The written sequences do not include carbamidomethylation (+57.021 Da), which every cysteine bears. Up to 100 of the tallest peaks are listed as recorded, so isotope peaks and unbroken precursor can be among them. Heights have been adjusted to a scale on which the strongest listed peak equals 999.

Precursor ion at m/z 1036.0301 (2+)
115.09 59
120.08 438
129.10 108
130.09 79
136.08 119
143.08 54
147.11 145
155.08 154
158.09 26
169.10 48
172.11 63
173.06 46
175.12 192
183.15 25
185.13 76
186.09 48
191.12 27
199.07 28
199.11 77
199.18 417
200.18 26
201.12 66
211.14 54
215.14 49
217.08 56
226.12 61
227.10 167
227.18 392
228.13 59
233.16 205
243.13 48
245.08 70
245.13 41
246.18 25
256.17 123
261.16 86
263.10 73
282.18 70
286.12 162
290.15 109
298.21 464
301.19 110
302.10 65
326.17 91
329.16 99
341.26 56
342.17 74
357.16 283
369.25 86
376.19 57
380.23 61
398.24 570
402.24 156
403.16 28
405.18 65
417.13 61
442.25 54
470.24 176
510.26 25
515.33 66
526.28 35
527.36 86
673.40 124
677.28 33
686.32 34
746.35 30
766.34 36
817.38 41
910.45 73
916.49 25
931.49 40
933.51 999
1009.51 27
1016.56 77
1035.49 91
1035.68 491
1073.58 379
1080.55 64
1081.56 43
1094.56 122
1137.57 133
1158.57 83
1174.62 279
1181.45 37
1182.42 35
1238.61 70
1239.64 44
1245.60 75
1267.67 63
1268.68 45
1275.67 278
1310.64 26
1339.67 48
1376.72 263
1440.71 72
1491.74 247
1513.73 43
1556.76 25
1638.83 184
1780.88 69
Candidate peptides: {"LIAAFDTTTGM(ox)PYGTINLR": "near certain"}
Mods: oxidation on M11 | Chemical formula: C92H147N23O29S | Bonds covered: 13 of 18 | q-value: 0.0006 | Residues the ladder does not order: F5-D6, P12-Y13, G14-T15, N17-L18
Fragment ions: 175.12 y1 +R | 402.24 y3 +NL | 515.33 y4 +I | 673.40 y6 +GT | 933.51 y8 +PY | 1080.55 y9 +M(ox) | 1137.57 y10 +G | 1238.61 y11 +T | 1339.67 y12 +T | 1440.71 y13 +T | 227.18 b2 +LI | 298.21 b3 +A | 369.25 b4 +A | 1556.76 b15 | 158.09 y1-NH3 | 1073.58 y10-CH4SO | 1174.62 y11-CH4SO | 1275.67 y12-CH4SO | 1376.72 y13-CH4SO | 1491.74 y14-CH4SO | 1780.88 y17-CH4SO | 916.49 b9-H2O | 199.18 a2 | 341.26 a4 | 256.17 int(IAA) | 290.15 int(AAF) | 405.18 int(AAFD) | 120.08 imm F | 136.08 imm Y | 200.18 a2 13C

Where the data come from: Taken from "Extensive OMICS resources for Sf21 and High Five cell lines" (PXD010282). Species in the dataset: Spodoptera frugiperda and Trichoplusia ni. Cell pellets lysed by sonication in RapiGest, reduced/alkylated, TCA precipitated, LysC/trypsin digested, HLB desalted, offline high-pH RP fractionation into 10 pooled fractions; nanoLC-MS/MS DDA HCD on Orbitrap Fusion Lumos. Protein cleavage by trypsin. The software merged each recognised isotope cluster into one peak at charge 1.